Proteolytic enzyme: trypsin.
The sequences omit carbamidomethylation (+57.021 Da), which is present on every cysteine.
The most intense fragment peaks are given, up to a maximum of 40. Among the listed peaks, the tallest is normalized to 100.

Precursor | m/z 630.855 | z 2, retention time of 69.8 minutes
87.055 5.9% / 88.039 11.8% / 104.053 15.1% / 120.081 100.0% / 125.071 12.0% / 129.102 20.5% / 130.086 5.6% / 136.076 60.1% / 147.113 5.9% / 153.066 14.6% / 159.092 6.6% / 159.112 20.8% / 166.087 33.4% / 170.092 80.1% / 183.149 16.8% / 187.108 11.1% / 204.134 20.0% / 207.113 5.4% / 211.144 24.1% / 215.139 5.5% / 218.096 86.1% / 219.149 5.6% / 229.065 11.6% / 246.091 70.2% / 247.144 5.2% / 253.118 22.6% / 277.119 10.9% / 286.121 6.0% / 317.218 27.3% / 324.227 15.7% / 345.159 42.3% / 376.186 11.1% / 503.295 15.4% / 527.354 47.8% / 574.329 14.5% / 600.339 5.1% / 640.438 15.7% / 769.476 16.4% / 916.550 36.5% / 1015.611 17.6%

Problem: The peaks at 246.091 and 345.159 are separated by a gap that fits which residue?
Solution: The spacing of 99.068 matches valine (V), whose residue mass is 99.068.

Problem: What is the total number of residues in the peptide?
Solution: 11 residues in total.

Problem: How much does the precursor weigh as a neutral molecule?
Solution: With 1.00728 as the proton mass, (m/z − 1.00728) × 2 = 1259.695 Da.

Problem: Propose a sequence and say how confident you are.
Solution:
1) NMVFELPIIGK: 99%

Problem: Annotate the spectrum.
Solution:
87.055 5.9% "a1" / 88.039 11.8% "n/a" / 104.053 15.1% "Imm-M" / 120.081 100.0% "Imm-F" / 125.071 12.0% "n/a" / 129.102 20.5% "y1-H2O" / 130.086 5.6% "y1-NH3" / 136.076 60.1% "n/a" / 147.113 5.9% "y1" / 153.066 14.6% "n/a" / 159.092 6.6% "n/a" / 159.112 20.8% "n/a" / 166.087 33.4% "n/a" / 170.092 80.1% "n/a" / 183.149 16.8% "int. LP-CO" / 187.108 11.1% "y2-NH3" / 204.134 20.0% "y2" / 207.113 5.4% "n/a" / 211.144 24.1% "int. LP" / 215.139 5.5% "n/a" / 218.096 86.1% "a2" / 219.149 5.6% "int. VF-CO" / 229.065 11.6% "b2-NH3" / 246.091 70.2% "b2" / 247.144 5.2% "int. VF" / 253.118 22.6% "n/a" / 277.119 10.9% "int. FE" / 286.121 6.0% "n/a" / 317.218 27.3% "y3" / 324.227 15.7% "int. LPI" / 345.159 42.3% "b3" / 376.186 11.1% "int. VFE" / 503.295 15.4% "n/a" / 527.354 47.8% "y5" / 574.329 14.5% "n/a" / 600.339 5.1% "n/a" / 640.438 15.7% "y6" / 769.476 16.4% "y7" / 916.550 36.5% "y8" / 1015.611 17.6% "y9"

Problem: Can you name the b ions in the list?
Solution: b2 and b3.